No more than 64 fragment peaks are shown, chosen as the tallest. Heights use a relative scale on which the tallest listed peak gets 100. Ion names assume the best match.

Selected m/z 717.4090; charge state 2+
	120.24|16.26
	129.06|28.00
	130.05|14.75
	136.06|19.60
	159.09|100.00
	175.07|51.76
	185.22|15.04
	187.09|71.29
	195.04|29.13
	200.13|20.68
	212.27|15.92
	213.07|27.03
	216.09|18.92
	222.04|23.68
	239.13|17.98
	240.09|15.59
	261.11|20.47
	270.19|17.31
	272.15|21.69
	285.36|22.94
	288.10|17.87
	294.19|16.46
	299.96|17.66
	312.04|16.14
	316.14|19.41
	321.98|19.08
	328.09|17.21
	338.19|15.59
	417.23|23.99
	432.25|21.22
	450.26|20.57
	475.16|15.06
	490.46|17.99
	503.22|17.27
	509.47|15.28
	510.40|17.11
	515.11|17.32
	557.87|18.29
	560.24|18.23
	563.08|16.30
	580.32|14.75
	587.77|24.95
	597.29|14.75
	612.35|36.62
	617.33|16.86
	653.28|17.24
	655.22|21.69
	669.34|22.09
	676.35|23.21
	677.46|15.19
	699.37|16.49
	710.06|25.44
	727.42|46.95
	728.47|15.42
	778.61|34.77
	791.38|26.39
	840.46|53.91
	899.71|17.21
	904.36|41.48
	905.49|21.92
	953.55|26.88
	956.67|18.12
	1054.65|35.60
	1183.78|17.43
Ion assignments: 159.09 = a2, 175.07 = y1, 187.09 = b2, 288.10 = a3, 316.14 = b3, 417.23 = b4, 432.25 = y3-H2O, 450.26 = y3, 509.47 = y8^2, 676.35 = y5, 791.38 = y6, 904.36 = y7, 905.49 = y7+i
Call: SVETLLDLIM[Oxidation]KR (0.99)
Molecular formula: C62H112N16O20S
Theoretical neutral mass: 1432.7960 Da
Precursor mass error: +5.2 ppm
Explained intensity: 30%
Bonds covered: 8 of 11
Source protein: Ras-related protein Rab-27B (Rab27b, Q99P74)
Stretches of unproven order: S1-V2, M10-K11

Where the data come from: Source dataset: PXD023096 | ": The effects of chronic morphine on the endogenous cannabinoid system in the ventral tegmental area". The analysed material came from Rattus norvegicus. Conditions of this sample: strain: Sprague Dawley; material: ventral tegmental area tissue; extract: RIPA lysate, SDS-PAGE in-gel trypsin digest. MS instrument: Orbitrap Fusion Lumos. The fragment scans are low resolution (about ±0.5 m/z).